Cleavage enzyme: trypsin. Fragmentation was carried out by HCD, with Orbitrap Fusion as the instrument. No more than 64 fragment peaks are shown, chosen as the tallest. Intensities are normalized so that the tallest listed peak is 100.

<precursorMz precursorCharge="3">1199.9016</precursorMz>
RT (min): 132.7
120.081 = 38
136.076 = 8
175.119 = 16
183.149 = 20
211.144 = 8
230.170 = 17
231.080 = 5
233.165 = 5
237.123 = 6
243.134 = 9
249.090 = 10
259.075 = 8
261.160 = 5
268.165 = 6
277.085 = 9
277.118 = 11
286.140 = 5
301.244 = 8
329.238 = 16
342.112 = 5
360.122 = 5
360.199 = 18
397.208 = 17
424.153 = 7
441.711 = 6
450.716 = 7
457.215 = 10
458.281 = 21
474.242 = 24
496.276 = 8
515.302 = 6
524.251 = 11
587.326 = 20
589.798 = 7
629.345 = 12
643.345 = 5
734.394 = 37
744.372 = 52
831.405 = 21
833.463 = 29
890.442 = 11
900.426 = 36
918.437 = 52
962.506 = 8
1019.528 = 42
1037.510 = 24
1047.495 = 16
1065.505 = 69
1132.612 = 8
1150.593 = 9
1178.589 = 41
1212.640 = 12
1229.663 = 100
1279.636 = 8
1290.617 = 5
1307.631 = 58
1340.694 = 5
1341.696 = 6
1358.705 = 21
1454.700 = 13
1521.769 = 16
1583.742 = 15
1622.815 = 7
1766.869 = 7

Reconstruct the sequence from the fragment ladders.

For precursor m/z 1199.9016 and charge 3+: neutral mass 3596.683 Da.

The y series goes from the C-terminus, and its starting value is water plus a proton (19.018):
y1 175.119: +156.101 = R
y3 360.199: +185.080 = a gap consistent with A + N, or G + Q
y4 474.242: +114.043 = N
y5 587.326: +113.084 = L/I
y6 734.394: +147.068 = F
y7 833.463: +99.069 = V
y8 962.506: +129.043 = E
y9 1019.528: +57.022 = G
y10 1132.612: +113.084 = L/I
y11 1229.663: +97.051 = P
y12 1358.705: +129.042 = E
y13 1521.769: +163.064 = Y
y14 1622.815: +101.046 = T
y16 1766.869: +144.054 = a gap consistent with G + S
How far from the last y ion to MH+? 1830.82 = residues left unassigned

b series, N-terminal end first, starting from the mass of a proton (1.007):
b1 329.238: +328.231 = V with the terminal +229.16
b2 458.281: +129.043 = E
b3 515.302: +57.021 = G
b4 629.345: +114.043 = N
b5 744.372: +115.027 = D
b6 831.405: +87.033 = S
b7 918.437: +87.032 = S
b8 1065.505: +147.068 = F
b9 1178.589: +113.084 = L/I
b10 1307.631: +129.042 = E
b11 1454.700: +147.069 = F
b12 1583.742: +129.042 = E

Across the two ladders, b 1583.742 to the complement of y 1766.869: 248.09 = a gap consistent with M(+15.99) + T

Reading, N- to C-terminus: [+229.1629]-VEGNDSSFLEFE<gap 248.09><gap 144.054>TYEPLGEVFLN<gap 185.080>R (unresolved stretches are given as masses). Mass does not tell L from I, so L stands for either.

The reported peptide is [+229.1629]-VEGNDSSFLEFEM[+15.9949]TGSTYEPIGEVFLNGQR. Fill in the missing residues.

248.09: M[+15.9949]T, 248.083 by calculation
144.054: GS, 144.053 by calculation
185.080: GQ, 185.080 by calculation
The peptide's calculated mass is 3596.682 Da.

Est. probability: 99%
What each peak is: 120.081 = imm(F), 136.076 = imm(Y), 175.119 = y1, 183.149 = PI-CO internal, 211.144 = PI internal, 230.170 = tag ion, 231.080 = M[+15.9949]T-H2O internal, 233.165 = FL-CO internal, 243.134 = LE internal, 249.090 = M[+15.9949]T internal, 259.075 = EM[+15.9949]-H2O internal, 261.160 = FL internal, 268.165 = PIG internal, 277.085 = EM[+15.9949] internal, 277.118 = EF internal, 286.140 = GEV internal, 301.244 = a1, 329.238 = b1, 360.199 = y3, 397.208 = EPIG internal, 424.153 = FEM[+15.9949] internal, 457.215 = y4-NH3, 458.281 = b2, 474.242 = y4, 496.276 = PIGEV internal, 515.302 = b3, 587.326 = y5, 629.345 = b4, 643.345 = PIGEVF internal, 734.394 = y6, 744.372 = b5, 831.405 = b6, 833.463 = y7, 890.442 = a7, 900.426 = b7-H2O, 918.437 = b7, 962.506 = y8, 1019.528 = y9, 1037.510 = a8, 1047.495 = b8-H2O, 1065.505 = b8, 1132.612 = y10, 1150.593 = a9, 1178.589 = b9, 1212.640 = y11-NH3, 1229.663 = y11, 1279.636 = a10, 1307.631 = b10, 1340.694 = y12-H2O, 1341.696 = y12-H2O isotope, 1358.705 = y12, 1454.700 = b11, 1521.769 = y13, 1583.742 = b12, 1622.815 = y14, 1766.869 = y16